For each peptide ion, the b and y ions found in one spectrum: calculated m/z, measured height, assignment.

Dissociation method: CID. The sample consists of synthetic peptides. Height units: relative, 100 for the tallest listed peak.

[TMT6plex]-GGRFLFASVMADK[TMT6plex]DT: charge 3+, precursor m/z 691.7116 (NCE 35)
250.661 3 b3^2+
454.271 8 b6^2+
489.790 5 b7^2+
533.306 20 b8^2+
582.840 43 b9^2+
583.800 5 y9^2+
592.350 43 y3
647.383 5 b4
648.360 45 b10^2+
683.879 5 b11^2+
707.377 15 y4
741.392 100 b12^2+
760.467 3 b5
778.414 28 y5
907.535 5 b6
909.455 28 y6
978.572 3 b7
1008.523 5 y7
1065.604 5 b8
1095.555 5 y8
1164.673 5 b9
1166.592 3 y9

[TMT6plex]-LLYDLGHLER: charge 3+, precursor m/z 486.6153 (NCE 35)
175.119 9 y1
277.656 61 y4^2+
304.162 11 y2
306.167 31 y5^2+
343.254 4 b1
362.709 78 y6^2+
417.246 44 y3
420.222 6 y7^2+
456.338 21 b2
501.754 1 y8^2+
521.300 20 b7^2+
554.305 23 y4
558.296 2 y9^2+
577.842 3 b8^2+
611.326 47 y5
619.402 9 b3
642.363 16 b9^2+
724.410 6 y6
734.429 100 b4
839.437 4 y7
847.513 8 b5
904.534 18 b6

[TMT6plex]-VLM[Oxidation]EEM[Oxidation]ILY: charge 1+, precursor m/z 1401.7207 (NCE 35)
442.323 4 b2
589.358 3 b3
718.401 7 b4
847.443 20 b5
994.479 21 b6
1073.489 2 y8
1107.563 57 b7
1220.647 100 b8

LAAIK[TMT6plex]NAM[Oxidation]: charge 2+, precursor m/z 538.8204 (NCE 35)
166.053 26 y1
185.128 12 b2
237.090 18 y2
256.166 23 b3
351.133 24 y3
354.699 3 y4^2+
363.757 10 b5^2+
369.250 14 b4
411.241 46 y5^2+
420.779 6 b6^2+
446.760 100 y6^2+
456.297 64 b7^2+
482.278 23 y7^2+
708.391 71 y4
726.508 61 b5
821.475 13 y5
840.550 28 b6
892.512 9 y6
911.588 54 b7
963.549 1 y7

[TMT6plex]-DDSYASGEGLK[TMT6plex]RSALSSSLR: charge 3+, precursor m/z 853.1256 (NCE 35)
345.197 15 b1
375.235 1 y3
460.224 37 b2
462.267 3 y4
488.780 1 y9^2+
547.256 5 b3
549.299 3 y5
662.383 3 y6
667.409 3 y10^2+
710.319 8 b4
723.951 3 y11^2+
733.420 7 y7
752.462 35 y12^2+
781.357 10 b5
791.412 8 b11^2+
816.983 4 y13^2+
820.452 12 y8
868.389 5 b6
869.462 9 b12^2+
889.010 4 y15^2+
912.978 2 b13^2+
924.529 5 y16^2+
925.410 12 b7
948.497 6 b14^2+
976.553 2 y9
1005.039 6 b15^2+
1006.060 14 y17^2+
1048.555 3 b16^2+
1049.576 100 y18^2+
1054.453 25 b8
1092.071 2 b17^2+
1107.090 44 y19^2+
1111.474 3 b9
1135.587 3 b18^2+
1192.129 43 b19^2+
1224.558 1 b10

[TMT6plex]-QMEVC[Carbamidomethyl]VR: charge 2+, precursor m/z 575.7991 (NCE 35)
175.119 12 y1
274.187 6 y2
331.668 2 y5^2+
358.229 33 b1
434.218 7 y3
489.269 21 b2
533.286 78 y4
618.312 100 b3
662.329 15 y5
717.380 59 b4
793.370 53 y6
877.411 54 b5
976.479 30 b6

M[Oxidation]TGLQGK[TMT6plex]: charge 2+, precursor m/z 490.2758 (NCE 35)
249.090 19 b2
306.112 10 b3
337.724 1 y4^2+
376.276 17 y1
416.758 2 y6^2+
419.196 35 b4
433.297 100 y2
547.254 36 b5
561.356 73 y3
604.276 3 b6
674.440 11 y4
731.461 23 y5
832.509 1 y6

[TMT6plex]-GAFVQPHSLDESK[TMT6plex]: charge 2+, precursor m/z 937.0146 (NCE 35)
287.192 2 b1
358.229 9 b2
376.276 5 y1
463.308 13 y2
505.297 32 b3
522.780 2 y7^2+
571.306 3 y8^2+
592.350 34 y3
604.366 33 b4
641.343 1 b10^2+
705.864 4 b11^2+
707.377 13 y4
732.424 84 b5
758.404 2 y11^2+
793.922 1 y12^2+
820.461 9 y5
829.477 2 b6
907.493 23 y6
966.536 10 b7
1044.552 11 y7
1053.568 5 b8
1141.605 100 y8
1166.652 4 b9
1269.664 6 y9
1281.679 27 b10
1368.732 11 y10
1410.721 8 b11
1497.754 1 b12
1515.800 5 y11

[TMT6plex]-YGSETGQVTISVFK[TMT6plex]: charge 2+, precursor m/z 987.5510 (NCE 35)
376.276 100 y1
393.234 14 b1
450.255 9 b2
523.344 58 y2
537.287 15 b3
575.855 1 y8^2+
604.366 2 y9^2+
622.413 25 y3
666.330 44 b4
709.445 93 y4
719.411 3 y11^2+
762.927 2 y12^2+
767.377 25 b5
791.438 1 y13^2+
822.529 30 y5
824.399 16 b6
923.576 85 y6
952.457 60 b7
1022.645 31 y7
1051.526 60 b8
1150.703 9 y8
1152.573 30 b9
1207.725 33 y9
1265.657 36 b10
1308.772 38 y10
1352.690 18 b11
1437.815 9 y11
1451.758 16 b12
1524.847 6 y12
1581.869 27 y13
1598.826 32 b13

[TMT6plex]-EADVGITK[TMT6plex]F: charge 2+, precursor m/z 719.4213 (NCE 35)
359.213 16 b1
430.250 9 b2
447.287 2 y6^2+
523.344 11 y2
545.277 100 b3
624.392 24 y3
636.882 50 b8^2+
644.345 19 b4
701.367 14 b5
737.476 6 y4
794.497 37 y5
814.451 16 b6
893.566 79 y6
915.498 6 b7
1008.593 13 y7
1079.630 18 y8